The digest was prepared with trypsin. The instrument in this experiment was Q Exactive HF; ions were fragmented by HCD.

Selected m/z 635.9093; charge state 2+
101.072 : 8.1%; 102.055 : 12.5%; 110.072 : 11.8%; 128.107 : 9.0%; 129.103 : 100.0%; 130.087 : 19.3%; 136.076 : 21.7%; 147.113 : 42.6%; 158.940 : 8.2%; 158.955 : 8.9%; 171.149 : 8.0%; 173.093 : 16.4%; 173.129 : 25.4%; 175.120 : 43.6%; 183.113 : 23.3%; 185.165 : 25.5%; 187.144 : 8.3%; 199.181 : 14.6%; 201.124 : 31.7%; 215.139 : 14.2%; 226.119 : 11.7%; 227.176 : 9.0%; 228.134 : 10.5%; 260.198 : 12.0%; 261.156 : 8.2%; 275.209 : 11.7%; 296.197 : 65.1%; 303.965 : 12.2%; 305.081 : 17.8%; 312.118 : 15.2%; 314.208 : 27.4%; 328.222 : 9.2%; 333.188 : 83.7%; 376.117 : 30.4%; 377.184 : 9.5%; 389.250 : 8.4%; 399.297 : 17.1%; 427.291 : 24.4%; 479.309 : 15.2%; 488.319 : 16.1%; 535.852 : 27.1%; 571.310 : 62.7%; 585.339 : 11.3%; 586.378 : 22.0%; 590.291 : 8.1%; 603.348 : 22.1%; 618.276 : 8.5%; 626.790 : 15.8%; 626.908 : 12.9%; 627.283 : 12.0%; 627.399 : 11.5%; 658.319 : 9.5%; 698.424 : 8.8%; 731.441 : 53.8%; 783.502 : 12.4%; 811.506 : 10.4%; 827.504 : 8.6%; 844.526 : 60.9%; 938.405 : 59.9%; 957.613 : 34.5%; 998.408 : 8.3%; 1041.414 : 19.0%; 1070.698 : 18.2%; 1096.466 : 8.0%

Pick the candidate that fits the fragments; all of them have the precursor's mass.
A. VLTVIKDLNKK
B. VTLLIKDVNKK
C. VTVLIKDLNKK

Answer: B, VTLLIKDVNKK. Matched b and y ions: 7 for A, 16 for B and 7 for C.

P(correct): 99%
Fragment matches:
- y1-H2O, 129.103
- y1-NH3, 130.087
- y1, 147.113
- a2, 173.129
- b2-H2O, 183.113
- TL-CO internal, 187.144
- LL-CO internal, 199.181
- b2, 201.124
- TL internal, 215.139
- LL internal, 227.176
- y2, 275.209
- b3-H2O, 296.197
- b3, 314.208
- TLL internal, 328.222
- y3, 389.250
- a4, 399.297
- b4, 427.291
- y8²⁺, 479.309
- y4, 488.319
- y9²⁺, 535.852
- y5-H2O, 585.339
- y10²⁺, 586.378
- y5, 603.348
- precursor-H2O²⁺, 626.908
- precursor-NH3²⁺, 627.399
- y6, 731.441
- b7, 783.502
- y7-NH3, 827.504
- y7, 844.526
- y8, 957.613
- y9, 1070.698